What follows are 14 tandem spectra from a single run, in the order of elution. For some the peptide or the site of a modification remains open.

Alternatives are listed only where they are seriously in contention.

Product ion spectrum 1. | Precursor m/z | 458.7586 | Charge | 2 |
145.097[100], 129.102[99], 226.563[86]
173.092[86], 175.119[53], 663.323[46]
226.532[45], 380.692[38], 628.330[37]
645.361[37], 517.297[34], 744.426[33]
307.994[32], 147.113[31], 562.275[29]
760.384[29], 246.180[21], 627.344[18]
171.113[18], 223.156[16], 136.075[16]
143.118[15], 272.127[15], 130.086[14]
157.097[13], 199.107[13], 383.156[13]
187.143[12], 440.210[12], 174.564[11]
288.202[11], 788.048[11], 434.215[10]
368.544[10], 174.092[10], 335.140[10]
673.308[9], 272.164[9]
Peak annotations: 129.102 -> y1-18, 130.086 -> y1-17, 143.118 -> a2, 147.113 -> y1, 171.113 -> b2, 246.180 -> y2, 272.164 -> b3, 517.297 -> y5, 627.344 -> y6-18, 628.330 -> y6-17, 645.361 -> y6
Peptide matches:
1. LGTQDVGVK - firm, 98%
Elemental formula: C39H69N11O14
Precursor error: +0.1 ppm
Measured neutral mass: 915.503 Da

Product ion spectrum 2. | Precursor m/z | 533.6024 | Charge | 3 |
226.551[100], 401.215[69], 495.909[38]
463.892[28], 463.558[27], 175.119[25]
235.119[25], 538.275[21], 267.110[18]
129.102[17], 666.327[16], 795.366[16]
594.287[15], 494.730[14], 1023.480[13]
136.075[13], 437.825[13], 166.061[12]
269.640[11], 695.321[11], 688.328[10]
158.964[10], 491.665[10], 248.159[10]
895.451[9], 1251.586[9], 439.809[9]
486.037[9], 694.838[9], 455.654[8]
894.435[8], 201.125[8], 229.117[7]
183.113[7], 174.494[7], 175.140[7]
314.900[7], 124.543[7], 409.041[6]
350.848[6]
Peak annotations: 175.119 -> y1, 269.640 -> y4(2+), 401.215 -> y3, 463.558 -> y11(3+), 463.892 -> y11(3+) 13C, 495.909 -> y12(3+), 538.275 -> y4, 666.327 -> y5, 694.838 -> y11(2+), 795.366 -> y6, 894.435 -> y7, 1023.480 -> y8, 1251.586 -> y10
Peptide matches:
1. IPHEVEVEQHPER - firm, 99%
Elemental formula: C69H107N21O23
Precursor error: +0.3 ppm
Measured neutral mass: 1597.785 Da

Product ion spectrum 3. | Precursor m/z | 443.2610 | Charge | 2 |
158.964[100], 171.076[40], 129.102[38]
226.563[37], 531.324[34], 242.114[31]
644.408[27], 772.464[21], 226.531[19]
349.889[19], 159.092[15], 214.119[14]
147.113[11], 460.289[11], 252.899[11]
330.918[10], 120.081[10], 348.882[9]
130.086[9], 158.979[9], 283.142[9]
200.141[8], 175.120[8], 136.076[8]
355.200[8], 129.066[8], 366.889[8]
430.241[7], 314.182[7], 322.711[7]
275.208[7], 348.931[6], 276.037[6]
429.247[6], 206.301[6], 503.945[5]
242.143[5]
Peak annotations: 129.102 -> y1-18, 130.086 -> y1-17, 147.113 -> y1, 171.076 -> b2, 214.119 -> a3, 242.114 -> b3, 275.208 -> y2, 314.182 -> int. NAK, 322.711 -> y6(2+), 355.200 -> b4, 460.289 -> y4, 531.324 -> y5, 644.408 -> y6, 772.464 -> y8
Peptide matches:
1. [+42.0106]-AGALANAKK - firm, 99%
Elemental formula: C38H68N12O12
Precursor error: -0.6 ppm
Measured neutral mass: 884.507 Da

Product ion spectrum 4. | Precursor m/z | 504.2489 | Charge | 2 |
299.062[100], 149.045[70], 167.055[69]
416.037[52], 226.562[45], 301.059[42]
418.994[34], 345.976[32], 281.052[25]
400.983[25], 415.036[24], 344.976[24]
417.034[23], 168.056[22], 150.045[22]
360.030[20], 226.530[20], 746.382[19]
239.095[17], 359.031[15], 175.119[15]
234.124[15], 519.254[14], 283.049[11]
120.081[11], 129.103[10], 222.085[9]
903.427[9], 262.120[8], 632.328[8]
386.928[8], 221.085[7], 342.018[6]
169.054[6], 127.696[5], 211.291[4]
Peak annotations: 120.081 -> F immonium, 175.119 -> y1, 234.124 -> a2, 262.120 -> b2, 519.254 -> y4, 746.382 -> y6
Peptide matches:
1. NFNISQER - good, 90%
Elemental formula: C42H66N14O15
Precursor error: +0.0 ppm
Measured neutral mass: 1006.483 Da

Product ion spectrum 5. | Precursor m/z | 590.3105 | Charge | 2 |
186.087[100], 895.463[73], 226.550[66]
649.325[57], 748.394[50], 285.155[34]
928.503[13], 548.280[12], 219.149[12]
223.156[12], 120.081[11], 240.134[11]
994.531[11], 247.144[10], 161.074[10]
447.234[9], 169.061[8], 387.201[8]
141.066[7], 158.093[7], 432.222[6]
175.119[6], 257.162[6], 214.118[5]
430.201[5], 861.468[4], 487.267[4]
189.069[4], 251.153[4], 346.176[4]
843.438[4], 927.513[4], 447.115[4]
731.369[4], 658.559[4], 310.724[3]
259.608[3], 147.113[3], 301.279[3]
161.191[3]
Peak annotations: 120.081 -> F immonium, 158.093 -> a2, 169.061 -> b2-17, 175.119 -> y1, 186.087 -> b2, 214.118 -> int. NV, 219.149 -> int. VF-28, 247.144 -> int. VF, 257.162 -> a3, 285.155 -> b3, 430.201 -> y4-17, 432.222 -> b4, 447.234 -> y4, 548.280 -> y5, 649.325 -> y6, 731.369 -> y7-17, 748.394 -> y7, 895.463 -> y8, 994.531 -> y9
Peptide matches:
1. ANVFVTTTGNR - firm, 99%
Elemental formula: C50H82N16O17
Precursor error: +1.7 ppm
Measured neutral mass: 1178.606 Da

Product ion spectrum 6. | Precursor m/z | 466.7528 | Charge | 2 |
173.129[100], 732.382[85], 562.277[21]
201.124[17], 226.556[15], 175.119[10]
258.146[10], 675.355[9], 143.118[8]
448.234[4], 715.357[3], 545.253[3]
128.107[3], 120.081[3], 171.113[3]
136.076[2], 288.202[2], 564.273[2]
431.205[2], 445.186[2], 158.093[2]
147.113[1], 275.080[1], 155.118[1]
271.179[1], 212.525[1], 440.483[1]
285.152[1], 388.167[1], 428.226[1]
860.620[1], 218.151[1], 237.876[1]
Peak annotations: 143.118 -> int. LG-28, 158.093 -> y1-17, 171.113 -> int. LG, 173.129 -> a2, 175.119 -> y1, 201.124 -> b2, 258.146 -> b3, 271.179 -> y2-17, 275.080 -> int. NC[+57.0215], 288.202 -> y2, 388.167 -> int. LNC[+57.0215], 431.205 -> y3-17, 445.186 -> int. GLNC[+57.0215], 448.234 -> y3, 545.253 -> y4-17, 562.277 -> y4, 675.355 -> y5, 715.357 -> y6-17, 732.382 -> y6
Peptide matches:
1. SLGLNC[+57.0215]IR - firm, 99%
Elemental formula: C38H69N13O12S
Precursor error: +0.1 ppm
Measured neutral mass: 931.491 Da

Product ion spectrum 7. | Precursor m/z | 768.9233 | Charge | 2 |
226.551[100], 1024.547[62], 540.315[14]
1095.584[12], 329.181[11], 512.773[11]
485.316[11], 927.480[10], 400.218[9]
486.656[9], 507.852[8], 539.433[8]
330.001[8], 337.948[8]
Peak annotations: 329.181 -> b4, 400.218 -> y9(2+), 512.773 -> y12(2+), 540.315 -> y6, 927.480 -> y11, 1024.547 -> y12, 1095.584 -> y13
Peptide matches:
1. ASLGIAPGASTAPAAGPK - good, 90%
Elemental formula: C67H113N19O22
Precursor error: +0.8 ppm
Measured neutral mass: 1535.832 Da

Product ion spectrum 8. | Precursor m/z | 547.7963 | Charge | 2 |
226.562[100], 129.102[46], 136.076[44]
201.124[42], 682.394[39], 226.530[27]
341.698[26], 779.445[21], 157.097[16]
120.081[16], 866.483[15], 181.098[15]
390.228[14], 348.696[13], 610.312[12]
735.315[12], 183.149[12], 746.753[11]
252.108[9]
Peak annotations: 201.124 -> a2, 341.698 -> y6(2+), 390.228 -> y7(2+), 682.394 -> y6, 779.445 -> y7, 866.483 -> y8
Peptide matches:
1. DISPPPELAR - good, 90%
Elemental formula: C48H79N13O16
Precursor error: +1.2 ppm
Measured neutral mass: 1093.578 Da

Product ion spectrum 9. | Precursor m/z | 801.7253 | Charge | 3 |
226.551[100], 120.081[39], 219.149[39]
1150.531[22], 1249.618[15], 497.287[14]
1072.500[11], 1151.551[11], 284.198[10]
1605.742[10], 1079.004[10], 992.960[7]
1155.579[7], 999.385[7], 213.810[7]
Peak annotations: 120.081 -> F immonium, 219.149 -> a2, 284.198 -> int. AVI, 1079.004 -> y21(2+), 1150.531 -> y11, 1249.618 -> y12
Peptide matches:
1. FVDGPAVISMHVGEATTGQTTER - tentative, 60%
Measured neutral mass: 2402.154 Da

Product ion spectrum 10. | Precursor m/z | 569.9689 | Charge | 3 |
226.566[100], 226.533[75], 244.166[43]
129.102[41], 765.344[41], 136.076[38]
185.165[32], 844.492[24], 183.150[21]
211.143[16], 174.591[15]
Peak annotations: 765.344 -> y7, 844.492 -> b8
Peptide matches:
1. KFEVLGGLVSGTEESR - tentative, 60%
Measured neutral mass: 1706.885 Da

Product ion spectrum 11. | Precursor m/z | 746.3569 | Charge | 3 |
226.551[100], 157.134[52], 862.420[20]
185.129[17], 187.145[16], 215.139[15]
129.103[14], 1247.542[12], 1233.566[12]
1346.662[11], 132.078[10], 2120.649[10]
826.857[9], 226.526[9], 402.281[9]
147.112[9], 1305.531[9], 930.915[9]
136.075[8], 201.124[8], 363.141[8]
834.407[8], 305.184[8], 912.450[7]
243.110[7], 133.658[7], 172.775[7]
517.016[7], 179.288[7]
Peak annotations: 129.103 -> y1-18, 147.112 -> y1, 157.134 -> a2, 185.129 -> b2, 402.281 -> y3, 862.420 -> y7, 1233.566 -> y10, 1346.662 -> y11
Peptide matches:
1. AIDDVFETLNQESEEDRVK - good, 90%
Elemental formula: C94H149N25O38
Precursor error: -0.3 ppm
Measured neutral mass: 2236.049 Da

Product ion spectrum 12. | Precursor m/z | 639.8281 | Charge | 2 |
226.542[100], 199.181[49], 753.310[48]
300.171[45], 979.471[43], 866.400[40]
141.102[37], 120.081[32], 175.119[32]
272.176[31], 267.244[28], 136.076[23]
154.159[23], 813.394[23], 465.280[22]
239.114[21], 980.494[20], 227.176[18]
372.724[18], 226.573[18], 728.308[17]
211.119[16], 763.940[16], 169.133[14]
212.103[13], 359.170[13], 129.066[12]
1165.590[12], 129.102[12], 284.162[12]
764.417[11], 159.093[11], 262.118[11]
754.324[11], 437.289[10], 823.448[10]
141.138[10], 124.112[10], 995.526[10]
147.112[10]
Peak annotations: 136.076 -> Y immonium, 159.093 -> W immonium, 175.119 -> y1, 272.176 -> a2, 300.171 -> b2, 753.310 -> y6, 866.400 -> y7
Peptide matches:
1. IWLIGYDENR - good, 90%
Elemental formula: C59H87N15O17
Precursor error: +0.9 ppm
Measured neutral mass: 1277.642 Da

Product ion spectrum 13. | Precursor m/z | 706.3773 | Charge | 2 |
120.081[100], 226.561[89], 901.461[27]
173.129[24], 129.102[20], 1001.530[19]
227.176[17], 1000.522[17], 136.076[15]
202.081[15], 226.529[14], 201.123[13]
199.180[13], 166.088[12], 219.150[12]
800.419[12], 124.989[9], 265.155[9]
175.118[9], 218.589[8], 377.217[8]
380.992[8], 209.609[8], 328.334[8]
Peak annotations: 120.081 -> F immonium, 166.088 -> y1, 173.129 -> a2, 201.123 -> b2, 265.155 -> y2, 901.461 -> b8, 1000.522 -> b9, 1001.530 -> b9 13C
Peptide matches:
1. TVSKLEDQVFVF - good, 90%
Elemental formula: C66H102N14O20
Precursor error: +0.4 ppm
Measured neutral mass: 1410.740 Da

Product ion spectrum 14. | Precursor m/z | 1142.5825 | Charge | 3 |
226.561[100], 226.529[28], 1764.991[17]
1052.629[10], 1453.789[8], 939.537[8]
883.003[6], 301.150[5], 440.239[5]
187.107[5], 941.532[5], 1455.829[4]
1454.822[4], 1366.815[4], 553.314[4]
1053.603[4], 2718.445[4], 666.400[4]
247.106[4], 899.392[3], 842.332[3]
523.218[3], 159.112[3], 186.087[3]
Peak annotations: 159.112 -> a2, 187.107 -> b2, 301.150 -> b3, 440.239 -> y4, 553.314 -> y5, 666.400 -> y6, 883.003 -> y17(2+), 939.537 -> y9, 1052.629 -> y10, 1453.789 -> y14, 1764.991 -> y17
Peptide matches:
1. SVNAGEAQSAEFDGQGLPTISNTVLTTAILHAGR - good, 90%
Elemental formula: C146H237N43O52
Precursor error: +1.0 ppm
Measured neutral mass: 3424.726 Da

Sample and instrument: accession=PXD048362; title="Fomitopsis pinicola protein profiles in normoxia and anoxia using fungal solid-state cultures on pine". Taxonomy: Fomitopsis pinicola. Proteins were proteolysed with trypsin. Source instrument: Orbitrap Exploris 480.